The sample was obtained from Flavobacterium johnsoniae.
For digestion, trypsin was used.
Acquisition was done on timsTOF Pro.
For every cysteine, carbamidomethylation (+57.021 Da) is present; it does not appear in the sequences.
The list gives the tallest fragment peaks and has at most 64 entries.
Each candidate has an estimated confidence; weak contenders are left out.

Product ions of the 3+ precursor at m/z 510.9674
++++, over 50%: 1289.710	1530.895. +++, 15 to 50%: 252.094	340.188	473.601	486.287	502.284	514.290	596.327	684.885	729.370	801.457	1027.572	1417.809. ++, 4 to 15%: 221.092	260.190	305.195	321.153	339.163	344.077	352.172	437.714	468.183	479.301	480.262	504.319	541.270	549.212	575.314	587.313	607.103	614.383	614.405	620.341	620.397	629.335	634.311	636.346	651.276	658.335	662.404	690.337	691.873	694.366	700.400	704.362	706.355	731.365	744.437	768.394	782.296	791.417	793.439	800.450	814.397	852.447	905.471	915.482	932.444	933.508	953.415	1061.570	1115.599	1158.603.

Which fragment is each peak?
y4	486.287
y5 +K	614.383
y7 +GE	800.450
y9 +LN	1027.572
y9 2+	514.290
y11 +VY	1289.710
y12 +K	1417.809
b4	504.319
b11 2+	636.346
y10-NH3 2+	587.313
y12-H2O 2+	700.400
PEI internal	340.188

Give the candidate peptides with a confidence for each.
IKVYLNGEKPEIK
Match probability: 0.99

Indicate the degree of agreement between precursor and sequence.
Since the calculated m/z is 510.9679, the error works out to -0.9 ppm.

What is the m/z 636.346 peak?
For m/z 636.346, the assignment is b11 2+: the first 11 residues (IKVYLNGEKPE), charge 2+.

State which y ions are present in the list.
y4, y5, y7, y9, y11 and y12.